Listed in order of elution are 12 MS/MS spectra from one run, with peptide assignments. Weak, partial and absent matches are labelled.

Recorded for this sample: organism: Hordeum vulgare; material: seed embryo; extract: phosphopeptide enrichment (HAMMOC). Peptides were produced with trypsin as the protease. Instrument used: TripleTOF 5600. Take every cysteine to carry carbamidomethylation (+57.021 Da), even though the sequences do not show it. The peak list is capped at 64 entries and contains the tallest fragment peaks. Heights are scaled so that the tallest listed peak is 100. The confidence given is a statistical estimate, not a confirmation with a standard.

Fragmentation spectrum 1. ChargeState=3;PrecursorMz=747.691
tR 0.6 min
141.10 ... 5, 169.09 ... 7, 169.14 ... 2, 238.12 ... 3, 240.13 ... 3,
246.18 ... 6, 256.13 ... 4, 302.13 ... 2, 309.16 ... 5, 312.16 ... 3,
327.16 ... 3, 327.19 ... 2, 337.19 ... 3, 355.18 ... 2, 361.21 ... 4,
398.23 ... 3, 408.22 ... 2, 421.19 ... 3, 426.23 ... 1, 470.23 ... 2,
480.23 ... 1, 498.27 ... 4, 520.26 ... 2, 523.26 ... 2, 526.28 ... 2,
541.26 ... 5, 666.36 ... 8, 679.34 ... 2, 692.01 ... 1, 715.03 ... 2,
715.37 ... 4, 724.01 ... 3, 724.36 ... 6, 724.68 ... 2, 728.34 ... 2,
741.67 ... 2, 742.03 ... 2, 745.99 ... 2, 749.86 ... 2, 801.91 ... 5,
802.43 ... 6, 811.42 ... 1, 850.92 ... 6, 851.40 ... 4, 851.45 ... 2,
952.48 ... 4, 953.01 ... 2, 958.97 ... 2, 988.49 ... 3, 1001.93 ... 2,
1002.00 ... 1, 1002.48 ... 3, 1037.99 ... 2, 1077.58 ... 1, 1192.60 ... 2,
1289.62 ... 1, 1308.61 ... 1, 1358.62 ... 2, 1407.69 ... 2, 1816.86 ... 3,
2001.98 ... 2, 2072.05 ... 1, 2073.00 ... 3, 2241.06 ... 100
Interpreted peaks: 246.18 [y2]; 361.21 [y3]; 498.27 [y4]; 666.36 [y6]; 850.92 [y15^2]; 2073.00 [y19]; 724.01 [y20^3]; 240.13 [b3]; 327.16 [b4]; 426.23 [b5]; 541.26 [b6]; 1077.58 [y10-H3PO4]; 1192.60 [y11-H3PO4]; 801.91 [y15-H3PO4^2]; 952.48 [y18-H3PO4^2]; 2072.05 [y20-H3PO4]; 309.16 [b4-H2O]; 408.22 [b5-H2O]; 523.26 [b6-H2O]; 141.10 [a2]; 398.23 [a5]; 715.03 [p-H3PO4^3]; 741.67 [p-H2O^3]
Best match: APASVDPVVDDVSRS[+79.9663]PAHDVK
Estimated confidence: 0.85
Not ruled out: APASVDPVVDDVS[+79.9663]RSPAHDVK, 0.15
The peaks do not settle the modification site.
Mods: phosphorylation on S15
Elemental formula: C92H150N27O36P
Intensity explained: 28%
Bonds covered: 10 of 20
Order not shown by the fragments: P7-S15, P16-A17, V20-K21

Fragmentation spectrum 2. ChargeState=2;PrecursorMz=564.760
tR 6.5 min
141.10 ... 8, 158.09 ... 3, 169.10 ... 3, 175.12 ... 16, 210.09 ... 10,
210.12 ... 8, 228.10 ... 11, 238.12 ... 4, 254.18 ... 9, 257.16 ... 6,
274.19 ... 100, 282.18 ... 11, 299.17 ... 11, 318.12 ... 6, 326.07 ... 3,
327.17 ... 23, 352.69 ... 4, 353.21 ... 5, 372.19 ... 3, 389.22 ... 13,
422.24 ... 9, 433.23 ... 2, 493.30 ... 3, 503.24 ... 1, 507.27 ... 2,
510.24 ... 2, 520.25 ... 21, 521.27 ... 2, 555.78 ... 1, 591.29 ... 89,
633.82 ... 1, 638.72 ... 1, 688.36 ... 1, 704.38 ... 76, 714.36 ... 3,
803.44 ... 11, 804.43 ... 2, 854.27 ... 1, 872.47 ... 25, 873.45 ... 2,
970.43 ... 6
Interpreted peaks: 274.19 [y2]; 389.22 [y3]; 520.25 [y4]; 591.29 [y5]; 704.38 [y6]; 352.69 [y6^2]; 803.44 [y7]; 970.43 [y8]; 326.07 [b3]; 257.16 [y2-NH3]; 372.19 [y3-NH3]; 503.24 [y4-NH3]; 872.47 [y8-H3PO4]; 228.10 [b3-H3PO4]; 327.17 [b4-H3PO4]
Best match: ASS[+79.9663]VIAMDVR
Estimated confidence: 0.95
Mods: phosphorylation on S3
Elemental formula: C43H78N13O18PS
Intensity explained: 76%
Bonds covered: 7 of 9
Order not shown by the fragments: A1-S2, V9-R10

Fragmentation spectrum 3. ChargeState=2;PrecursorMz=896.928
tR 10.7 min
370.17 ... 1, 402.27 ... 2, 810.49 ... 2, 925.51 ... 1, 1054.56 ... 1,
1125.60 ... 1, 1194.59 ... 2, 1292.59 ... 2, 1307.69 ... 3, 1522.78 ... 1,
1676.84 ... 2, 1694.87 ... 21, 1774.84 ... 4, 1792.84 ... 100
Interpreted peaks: 402.27 [y4]; 810.49 [y8]; 925.51 [y9]; 1054.56 [y10]; 1125.60 [y11]; 1292.59 [y12]; 1194.59 [y12-H3PO4]; 1307.69 [y13-H3PO4]; 1522.78 [y15-H3PO4]; 370.17 [b4-H2O]
Best match: ATSQIS[+79.9663]AEDHTAVAALK
Estimated confidence: 0.85
Mods: phosphorylation on S6
Elemental formula: C72H122N21O30P
Intensity explained: 11%
Bonds covered: 6 of 16
Order not shown by the fragments: A1-I5, H10-V13, A14-K17

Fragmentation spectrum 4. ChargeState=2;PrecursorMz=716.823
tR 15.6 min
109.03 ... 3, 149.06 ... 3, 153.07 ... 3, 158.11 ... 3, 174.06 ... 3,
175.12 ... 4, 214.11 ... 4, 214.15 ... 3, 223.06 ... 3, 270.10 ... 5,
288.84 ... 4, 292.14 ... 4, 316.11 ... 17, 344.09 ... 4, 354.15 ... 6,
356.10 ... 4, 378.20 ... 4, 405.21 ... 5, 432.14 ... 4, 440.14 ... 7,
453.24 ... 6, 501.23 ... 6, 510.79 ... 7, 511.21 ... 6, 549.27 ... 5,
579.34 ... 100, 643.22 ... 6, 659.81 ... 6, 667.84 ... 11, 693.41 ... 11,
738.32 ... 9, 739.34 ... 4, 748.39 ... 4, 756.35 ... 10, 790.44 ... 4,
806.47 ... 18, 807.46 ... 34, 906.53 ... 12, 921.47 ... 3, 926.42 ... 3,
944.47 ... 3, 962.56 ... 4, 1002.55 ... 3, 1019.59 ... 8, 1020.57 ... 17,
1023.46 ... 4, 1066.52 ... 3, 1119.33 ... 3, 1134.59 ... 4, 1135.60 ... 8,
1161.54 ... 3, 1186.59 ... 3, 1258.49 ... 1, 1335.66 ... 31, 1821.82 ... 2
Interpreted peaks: 579.34 [y5]; 806.47 [y7]; 962.56 [y9]; 1019.59 [y10]; 1134.59 [y11]; 1002.55 [y10-NH3]; 667.84 [p-H3PO4^2]; 292.14 [internal PGH]
Best match: S[+79.9663]MDGGVNLPGHLR
Estimated confidence: 0.90
Mods: phosphorylation on S1
Elemental formula: C56H94N19O21PS
Intensity explained: 33%
Bonds covered: 5 of 12
Order not shown by the fragments: S1-M2, G5-V6, N7-L8, P9-R13

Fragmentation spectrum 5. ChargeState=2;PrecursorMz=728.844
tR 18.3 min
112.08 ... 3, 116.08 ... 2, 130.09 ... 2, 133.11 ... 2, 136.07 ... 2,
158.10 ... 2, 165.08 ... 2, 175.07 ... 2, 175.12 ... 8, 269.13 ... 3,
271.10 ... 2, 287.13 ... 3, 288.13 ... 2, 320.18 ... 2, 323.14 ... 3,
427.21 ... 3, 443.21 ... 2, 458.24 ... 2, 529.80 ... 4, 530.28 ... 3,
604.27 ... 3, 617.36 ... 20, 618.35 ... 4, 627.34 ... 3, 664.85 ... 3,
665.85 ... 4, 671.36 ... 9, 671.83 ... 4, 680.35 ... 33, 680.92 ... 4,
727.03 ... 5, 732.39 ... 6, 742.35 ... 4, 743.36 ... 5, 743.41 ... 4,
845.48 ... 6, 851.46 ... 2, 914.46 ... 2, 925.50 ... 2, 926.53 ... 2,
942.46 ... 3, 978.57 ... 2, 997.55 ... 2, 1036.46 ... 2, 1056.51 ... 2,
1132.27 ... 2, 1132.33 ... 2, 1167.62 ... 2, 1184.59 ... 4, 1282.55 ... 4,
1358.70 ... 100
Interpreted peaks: 617.36 [y5]; 732.39 [y6]; 845.48 [y7]; 529.80 [y9^2]; 175.07 [b2]; 1282.55 [b12]; 287.13 [y2-NH3]; 742.35 [b8-H3PO4]; 942.46 [b10-H3PO4]; 1184.59 [b12-H3PO4]
Best match: SSGS[+79.9663]GRLDSLIER
Estimated confidence: 0.75
Not ruled out: S[+79.9663]SGSGRLDSLIER, 0.15; SS[+79.9663]GSGRLDSLIER, 0.05
The peaks do not settle the modification site.

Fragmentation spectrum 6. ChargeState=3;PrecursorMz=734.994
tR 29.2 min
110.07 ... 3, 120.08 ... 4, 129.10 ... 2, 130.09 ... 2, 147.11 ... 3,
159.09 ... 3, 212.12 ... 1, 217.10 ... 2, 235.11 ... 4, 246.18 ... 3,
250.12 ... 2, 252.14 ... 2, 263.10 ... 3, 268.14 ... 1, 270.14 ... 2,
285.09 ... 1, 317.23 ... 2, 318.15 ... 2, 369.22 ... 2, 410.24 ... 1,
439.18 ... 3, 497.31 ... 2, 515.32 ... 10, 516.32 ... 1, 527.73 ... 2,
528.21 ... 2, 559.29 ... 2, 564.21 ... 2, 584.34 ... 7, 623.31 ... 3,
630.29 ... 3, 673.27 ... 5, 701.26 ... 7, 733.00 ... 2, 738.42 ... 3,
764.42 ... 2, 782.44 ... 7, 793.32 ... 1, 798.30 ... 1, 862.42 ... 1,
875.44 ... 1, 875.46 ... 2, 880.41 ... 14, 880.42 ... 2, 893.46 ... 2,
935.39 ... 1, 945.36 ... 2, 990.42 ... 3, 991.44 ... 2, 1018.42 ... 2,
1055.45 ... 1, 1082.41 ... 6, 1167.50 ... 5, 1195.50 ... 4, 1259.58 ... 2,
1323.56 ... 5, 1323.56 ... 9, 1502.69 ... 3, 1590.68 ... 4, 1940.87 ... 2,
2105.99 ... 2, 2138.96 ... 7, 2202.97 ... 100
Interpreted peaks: 147.11 [y1]; 246.18 [y2]; 515.32 [y5]; 880.42 [y8]; 1502.69 [y13]; 1940.87 [y16]; 263.10 [b2]; 564.21 [b4]; 701.26 [b5]; 798.30 [b6]; 945.36 [b7]; 1082.41 [b8]; 1195.50 [b9]; 1323.56 [b10]; 129.10 [y1-H2O]; 130.09 [y1-NH3]; 497.31 [y5-H2O]; 584.34 [y6-H3PO4]; 782.44 [y8-H3PO4]; 862.42 [y8-H2O]; 991.44 [y9-NH3]; 1018.42 [b8-CH4SO]; 1590.68 [b13-H3PO4]; 235.11 [a2]; 673.27 [a5]; 1167.50 [a9]; 2202.97 [p]; 270.14 [internal PTA]; 110.07 [imm. H]; 120.08 [imm. F]; 159.09 [imm. W]
Best match: FDWDHPM[+15.9949]HLQPTS[+79.9663]PTAVK
Estimated confidence: 0.95
Mods: oxidation on M7 and phosphorylation on S13
Elemental formula: C96H140N25O31PS
Intensity explained: 71%
Bonds covered: 11 of 17
Order not shown by the fragments: F1-D2, W3-D4, P11-S13, P14-A16

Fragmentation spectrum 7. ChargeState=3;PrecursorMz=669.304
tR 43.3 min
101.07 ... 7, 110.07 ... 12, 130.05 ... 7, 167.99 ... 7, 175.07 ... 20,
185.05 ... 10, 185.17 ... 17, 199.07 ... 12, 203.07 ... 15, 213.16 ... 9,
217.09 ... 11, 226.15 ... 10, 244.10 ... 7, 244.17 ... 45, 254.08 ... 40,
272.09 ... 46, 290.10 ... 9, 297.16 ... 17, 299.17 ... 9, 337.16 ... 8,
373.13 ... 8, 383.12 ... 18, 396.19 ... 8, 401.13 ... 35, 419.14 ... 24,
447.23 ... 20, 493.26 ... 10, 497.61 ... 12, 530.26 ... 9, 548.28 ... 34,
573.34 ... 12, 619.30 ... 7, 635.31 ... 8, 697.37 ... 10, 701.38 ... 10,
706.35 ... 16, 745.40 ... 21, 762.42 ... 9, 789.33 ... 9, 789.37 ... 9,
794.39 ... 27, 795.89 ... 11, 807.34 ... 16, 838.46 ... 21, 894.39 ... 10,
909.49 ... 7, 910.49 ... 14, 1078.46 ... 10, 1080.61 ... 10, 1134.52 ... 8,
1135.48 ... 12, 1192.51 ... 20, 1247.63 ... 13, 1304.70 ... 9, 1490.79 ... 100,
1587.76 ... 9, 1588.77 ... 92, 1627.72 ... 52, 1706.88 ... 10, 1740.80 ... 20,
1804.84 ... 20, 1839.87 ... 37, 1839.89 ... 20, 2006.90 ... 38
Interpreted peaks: 244.17 [y2]; 1587.76 [y14]; 794.39 [y14^2]; 203.07 [b2]; 290.10 [b3]; 419.14 [b4]; 226.15 [y2-H2O]; 573.34 [y5-H3PO4]; 838.46 [y7-H3PO4]; 909.49 [y8-H3PO4]; 745.40 [y14-H3PO4^2]; 185.05 [b2-H2O]; 272.09 [b3-H2O]; 401.13 [b4-H2O]; 175.07 [a2]; 297.16 [internal PAQ]; 337.16 [internal AHQ]; 110.07 [imm. H]
Best match: DSSEPAQNGLAHQFS[+79.9663]LPK
Estimated confidence: 0.90
Mods: phosphorylation on S15
Elemental formula: C83H129N24O32P
Intensity explained: 29%
Bonds covered: 4 of 17
Order not shown by the fragments: D1-S2, P5-L16, P17-K18

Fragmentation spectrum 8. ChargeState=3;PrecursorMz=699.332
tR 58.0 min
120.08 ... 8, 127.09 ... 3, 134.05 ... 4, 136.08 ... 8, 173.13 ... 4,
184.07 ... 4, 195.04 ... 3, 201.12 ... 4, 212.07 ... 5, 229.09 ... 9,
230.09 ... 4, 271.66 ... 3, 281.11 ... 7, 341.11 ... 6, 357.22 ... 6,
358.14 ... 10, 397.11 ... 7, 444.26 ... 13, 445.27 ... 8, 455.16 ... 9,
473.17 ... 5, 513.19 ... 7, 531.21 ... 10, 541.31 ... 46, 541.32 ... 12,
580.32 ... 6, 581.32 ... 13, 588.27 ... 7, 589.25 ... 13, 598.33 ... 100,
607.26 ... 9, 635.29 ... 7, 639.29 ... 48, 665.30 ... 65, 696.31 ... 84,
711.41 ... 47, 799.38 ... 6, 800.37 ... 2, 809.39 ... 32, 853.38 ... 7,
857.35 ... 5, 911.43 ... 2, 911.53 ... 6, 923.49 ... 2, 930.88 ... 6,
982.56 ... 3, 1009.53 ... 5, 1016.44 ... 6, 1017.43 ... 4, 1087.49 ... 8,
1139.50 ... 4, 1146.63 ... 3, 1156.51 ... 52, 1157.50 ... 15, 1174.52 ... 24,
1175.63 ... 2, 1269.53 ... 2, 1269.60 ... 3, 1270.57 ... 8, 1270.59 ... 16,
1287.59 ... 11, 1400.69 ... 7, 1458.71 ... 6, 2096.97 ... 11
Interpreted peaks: 639.29 [y5]; 696.31 [y6]; 809.39 [y7]; 1009.53 [y9]; 229.09 [b2]; 358.14 [b3]; 853.38 [b8]; 1016.44 [b9]; 1087.49 [b10]; 1174.52 [b11]; 1287.59 [b12]; 1400.69 [b13]; 357.22 [y3-H3PO4]; 444.26 [y4-H3PO4]; 541.31 [y5-H3PO4]; 598.33 [y6-H3PO4]; 711.41 [y7-H3PO4]; 911.53 [y9-H3PO4]; 982.56 [y10-H3PO4]; 212.07 [b2-NH3]; 341.11 [b3-NH3]; 1156.51 [b11-H2O]; 1157.50 [b11-NH3]; 1269.60 [b12-H2O]; 1270.57 [b12-NH3]; 635.29 [b12-H2O^2]
Best match: NNELSSHAYASILGPSLS[+79.9663]R
Estimated confidence: 0.90
Not ruled out: NNELSSHAYASILGPS[+79.9663]LSR, 0.05
The peaks do not settle the modification site.
Mods: phosphorylation on S18
Elemental formula: C86H139N26O33P
Intensity explained: 66%
Bonds covered: 9 of 18
Order not shown by the fragments: L4-A8, P15-R19

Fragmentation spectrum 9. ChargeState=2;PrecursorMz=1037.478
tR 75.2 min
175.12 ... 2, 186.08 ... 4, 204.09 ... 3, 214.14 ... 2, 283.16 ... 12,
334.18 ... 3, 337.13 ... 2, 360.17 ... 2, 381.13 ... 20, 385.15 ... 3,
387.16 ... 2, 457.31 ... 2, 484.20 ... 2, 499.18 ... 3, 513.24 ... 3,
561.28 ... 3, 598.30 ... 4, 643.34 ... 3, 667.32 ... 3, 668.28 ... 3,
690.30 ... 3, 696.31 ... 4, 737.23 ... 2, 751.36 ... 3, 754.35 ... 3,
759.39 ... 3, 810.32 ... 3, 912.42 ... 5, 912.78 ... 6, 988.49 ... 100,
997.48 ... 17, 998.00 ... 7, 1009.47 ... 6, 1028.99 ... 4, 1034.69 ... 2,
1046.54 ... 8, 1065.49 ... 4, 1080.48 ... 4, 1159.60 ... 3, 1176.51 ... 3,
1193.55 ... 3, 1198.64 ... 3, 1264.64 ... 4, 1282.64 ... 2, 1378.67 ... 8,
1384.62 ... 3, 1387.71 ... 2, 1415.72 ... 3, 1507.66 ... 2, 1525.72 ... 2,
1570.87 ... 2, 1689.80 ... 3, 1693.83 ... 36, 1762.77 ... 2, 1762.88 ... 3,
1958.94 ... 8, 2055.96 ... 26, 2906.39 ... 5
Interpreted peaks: 561.28 [y5]; 1009.47 [y9]; 1264.64 [y12]; 1378.67 [y13]; 1525.72 [y14]; 1693.83 [y16]; 381.13 [b3]; 810.32 [b7]; 1065.49 [b10]; 1384.62 [b13]; 754.35 [y14-H2O^2]; 1762.88 [y17-H3PO4]; 598.30 [b6-H3PO4]; 1415.72 [b14-H3PO4]; 988.49 [p-H3PO4^2]; 1028.99 [p-NH3^2]
Best match: GRS[+79.9663]PAFNALAATFENSNAR
Estimated confidence: 0.90
Mods: phosphorylation on S3
Elemental formula: C85H133N28O31P
Intensity explained: 54%
Bonds covered: 7 of 18
Order not shown by the fragments: G1-S3, P4-A5, A8-A10, A11-F13, N15-R19

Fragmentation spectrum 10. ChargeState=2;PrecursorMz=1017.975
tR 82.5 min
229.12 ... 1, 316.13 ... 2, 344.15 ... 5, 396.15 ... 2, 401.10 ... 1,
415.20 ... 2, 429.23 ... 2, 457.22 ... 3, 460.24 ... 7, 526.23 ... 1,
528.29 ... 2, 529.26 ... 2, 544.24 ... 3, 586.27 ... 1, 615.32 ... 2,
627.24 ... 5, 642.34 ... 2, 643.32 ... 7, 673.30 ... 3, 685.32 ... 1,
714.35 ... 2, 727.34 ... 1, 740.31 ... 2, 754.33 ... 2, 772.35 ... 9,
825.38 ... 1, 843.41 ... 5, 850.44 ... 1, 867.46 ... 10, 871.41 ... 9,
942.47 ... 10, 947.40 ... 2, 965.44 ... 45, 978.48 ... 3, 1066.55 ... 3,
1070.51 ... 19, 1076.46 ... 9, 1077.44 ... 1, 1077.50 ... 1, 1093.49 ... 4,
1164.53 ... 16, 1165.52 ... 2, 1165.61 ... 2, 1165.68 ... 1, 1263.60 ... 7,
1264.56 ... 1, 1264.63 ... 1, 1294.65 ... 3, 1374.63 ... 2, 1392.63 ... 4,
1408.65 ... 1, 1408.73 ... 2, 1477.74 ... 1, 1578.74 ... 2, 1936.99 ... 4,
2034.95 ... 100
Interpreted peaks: 460.24 [y4]; 627.24 [y5]; 740.31 [y6]; 965.44 [y8]; 1093.49 [y9]; 1164.53 [y10]; 1263.60 [y11]; 1392.63 [y12]; 1578.74 [y13]; 229.12 [b2]; 344.15 [b3]; 457.22 [b4]; 643.32 [b5]; 772.35 [b6]; 871.41 [b7]; 942.47 [b8]; 1070.51 [b9]; 1408.73 [b12]; 529.26 [y5-H3PO4]; 642.34 [y6-H3PO4]; 867.46 [y8-H3PO4]; 1076.46 [y9-NH3]; 1066.55 [y10-H3PO4]; 1165.61 [y11-H3PO4]; 1294.65 [y12-H3PO4]; 1374.63 [y12-H2O]; 754.33 [b6-H2O]; 1477.74 [b13-H3PO4]; 615.32 [a5]; 2034.95 [p]; 316.13 [internal WE]; 415.20 [internal DLW]; 544.24 [internal EDLW]
Best match: VEDLWEVAQPQLS[+79.9663]PSEK
Estimated confidence: 0.98
Mods: phosphorylation on S13
Elemental formula: C87H136N21O33P
Intensity explained: 87%
Bonds covered: 11 of 16
Order not shown by the fragments: V1-E2, P10-Q11, P14-K17

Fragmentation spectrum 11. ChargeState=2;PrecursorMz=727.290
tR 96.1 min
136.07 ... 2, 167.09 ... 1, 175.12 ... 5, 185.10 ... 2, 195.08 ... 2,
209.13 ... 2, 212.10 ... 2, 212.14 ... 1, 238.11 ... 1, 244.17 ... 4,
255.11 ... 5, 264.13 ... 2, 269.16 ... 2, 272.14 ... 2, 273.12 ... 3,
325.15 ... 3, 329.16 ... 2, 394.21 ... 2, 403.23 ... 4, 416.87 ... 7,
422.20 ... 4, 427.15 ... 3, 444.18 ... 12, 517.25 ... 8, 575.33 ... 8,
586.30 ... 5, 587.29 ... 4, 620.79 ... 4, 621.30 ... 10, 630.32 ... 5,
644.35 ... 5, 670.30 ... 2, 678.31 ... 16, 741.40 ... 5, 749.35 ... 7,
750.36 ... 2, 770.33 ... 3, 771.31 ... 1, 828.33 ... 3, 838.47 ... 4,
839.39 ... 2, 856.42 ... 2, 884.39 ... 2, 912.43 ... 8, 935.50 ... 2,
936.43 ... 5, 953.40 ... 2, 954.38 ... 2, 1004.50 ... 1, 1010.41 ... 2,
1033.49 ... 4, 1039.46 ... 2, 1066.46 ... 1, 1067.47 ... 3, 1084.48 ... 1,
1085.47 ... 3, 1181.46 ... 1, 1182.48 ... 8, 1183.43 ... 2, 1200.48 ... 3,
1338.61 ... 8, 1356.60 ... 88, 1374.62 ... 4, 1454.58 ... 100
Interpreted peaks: 175.12 [y1]; 403.23 [y3]; 1010.41 [y8]; 272.14 [b2]; 329.16 [b3]; 444.18 [b4]; 770.33 [b6]; 273.12 [y2-NH3]; 586.30 [y6-H3PO4]; 749.35 [y7-H3PO4]; 912.43 [y8-H3PO4]; 1084.48 [y10-H3PO4]; 620.79 [y11-H3PO4^2]; 255.11 [b2-NH3]; 427.15 [b4-NH3]; 953.40 [b9-H3PO4]; 1066.46 [b10-H3PO4]; 678.31 [p-H3PO4^2]
Best match: DRGDYYGGS[+79.9663]LDR
Estimated confidence: 0.99
Mods: phosphorylation on S9
Elemental formula: C57H85N18O25P
Intensity explained: 21%
Bonds covered: 6 of 11
Order not shown by the fragments: D1-R2, G7-S9, L10-D11

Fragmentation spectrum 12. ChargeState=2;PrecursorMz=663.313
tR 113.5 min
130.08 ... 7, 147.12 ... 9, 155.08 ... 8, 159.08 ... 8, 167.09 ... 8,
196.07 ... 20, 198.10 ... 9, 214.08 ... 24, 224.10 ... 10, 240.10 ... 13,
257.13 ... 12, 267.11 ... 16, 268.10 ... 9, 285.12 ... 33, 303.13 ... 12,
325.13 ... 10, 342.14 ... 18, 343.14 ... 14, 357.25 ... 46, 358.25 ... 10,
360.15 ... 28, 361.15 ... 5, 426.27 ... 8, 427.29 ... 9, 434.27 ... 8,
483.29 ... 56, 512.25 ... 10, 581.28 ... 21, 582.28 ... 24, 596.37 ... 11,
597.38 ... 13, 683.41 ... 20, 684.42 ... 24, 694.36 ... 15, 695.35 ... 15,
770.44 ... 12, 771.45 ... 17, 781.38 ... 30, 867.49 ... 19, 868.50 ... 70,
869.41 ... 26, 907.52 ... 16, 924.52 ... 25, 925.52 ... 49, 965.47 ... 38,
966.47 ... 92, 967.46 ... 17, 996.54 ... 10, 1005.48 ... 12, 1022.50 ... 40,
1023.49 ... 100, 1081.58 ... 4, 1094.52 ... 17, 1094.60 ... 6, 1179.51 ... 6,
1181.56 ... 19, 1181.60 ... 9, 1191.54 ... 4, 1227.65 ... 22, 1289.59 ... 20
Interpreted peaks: 147.12 [y1]; 781.38 [y8]; 966.47 [y10]; 1023.49 [y11]; 512.25 [y11^2]; 303.13 [b2]; 360.15 [b3]; 1179.51 [b12]; 1005.48 [y11-H2O]; 342.14 [b3-H2O]
Best match: [+42.0106]-M[+15.9949]IGQGGSTM[+15.9949]GGKK
Estimated confidence: 0.90
Mods: acetylation on the N-terminus, oxidation on M1 and oxidation on M9
Elemental formula: C52H92N16O20S2
Intensity explained: 25%
Bonds covered: 4 of 12
Order not shown by the fragments: M1-I2, Q4-G5, G6-K12